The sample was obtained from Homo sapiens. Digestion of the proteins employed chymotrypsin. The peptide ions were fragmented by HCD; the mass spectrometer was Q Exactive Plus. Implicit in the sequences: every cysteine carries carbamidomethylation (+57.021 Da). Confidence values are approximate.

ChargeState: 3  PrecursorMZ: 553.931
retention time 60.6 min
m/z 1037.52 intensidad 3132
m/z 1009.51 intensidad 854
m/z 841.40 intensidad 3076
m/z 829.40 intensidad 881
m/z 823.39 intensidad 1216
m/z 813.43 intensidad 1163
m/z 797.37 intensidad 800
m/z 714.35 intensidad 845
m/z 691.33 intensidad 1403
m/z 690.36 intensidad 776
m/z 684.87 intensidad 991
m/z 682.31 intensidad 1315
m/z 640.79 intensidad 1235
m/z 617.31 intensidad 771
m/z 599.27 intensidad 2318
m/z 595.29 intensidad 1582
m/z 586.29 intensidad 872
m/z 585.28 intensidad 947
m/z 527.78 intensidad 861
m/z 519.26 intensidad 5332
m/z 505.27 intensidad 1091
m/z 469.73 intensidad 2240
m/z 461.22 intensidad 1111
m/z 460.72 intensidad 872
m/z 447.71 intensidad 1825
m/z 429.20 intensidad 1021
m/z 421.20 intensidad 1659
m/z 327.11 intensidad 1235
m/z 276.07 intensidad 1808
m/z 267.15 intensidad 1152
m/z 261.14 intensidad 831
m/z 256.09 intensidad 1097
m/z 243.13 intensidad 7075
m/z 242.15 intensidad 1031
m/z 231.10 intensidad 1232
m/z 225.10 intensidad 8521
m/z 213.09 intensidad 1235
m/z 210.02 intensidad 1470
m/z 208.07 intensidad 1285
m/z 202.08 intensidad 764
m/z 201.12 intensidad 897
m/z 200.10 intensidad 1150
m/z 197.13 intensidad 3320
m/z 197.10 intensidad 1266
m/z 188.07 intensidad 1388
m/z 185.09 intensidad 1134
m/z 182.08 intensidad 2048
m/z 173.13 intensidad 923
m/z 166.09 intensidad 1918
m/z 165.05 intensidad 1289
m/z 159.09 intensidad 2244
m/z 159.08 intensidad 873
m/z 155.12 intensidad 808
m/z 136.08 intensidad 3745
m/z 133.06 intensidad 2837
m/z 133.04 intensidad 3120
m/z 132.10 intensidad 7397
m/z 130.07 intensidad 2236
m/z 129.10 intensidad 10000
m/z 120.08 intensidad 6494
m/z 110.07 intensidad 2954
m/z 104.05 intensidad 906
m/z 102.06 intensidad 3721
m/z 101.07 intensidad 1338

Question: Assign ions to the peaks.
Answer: 102.06 -> Imm-E, 110.07 -> Imm-H, 120.08 -> Imm-F, 132.10 -> y1, 133.04 -> Imm-C(cam), 197.10 -> a2, 197.13 -> int. PV, 213.09 -> int. TE-H2O, 225.10 -> b2, 231.10 -> int. TE, 243.13 -> y2-H2O, 261.14 -> y2, 421.20 -> b7++, 460.72 -> b8-H2O++, 461.22 -> b8-NH3++, 469.73 -> b8++, 519.26 -> b9++, 599.27 -> b10++, 617.31 -> int. PRDFT, 640.79 -> b11-H2O++, 691.33 -> b12-H2O++, 823.39 -> b7-H2O, 841.40 -> b7, 1037.52 -> b9

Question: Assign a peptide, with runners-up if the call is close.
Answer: SHPRDFTPVCTTEL
Confidence: 99%

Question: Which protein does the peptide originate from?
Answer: Peroxiredoxin-6 (PRDX6, P30041), residues 38 to 51.

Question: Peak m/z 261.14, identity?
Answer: Ion: y2. m/z: 261.14. Corresponds to the last 2 residues (EL), charge 1+.

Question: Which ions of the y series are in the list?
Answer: y1 and y2.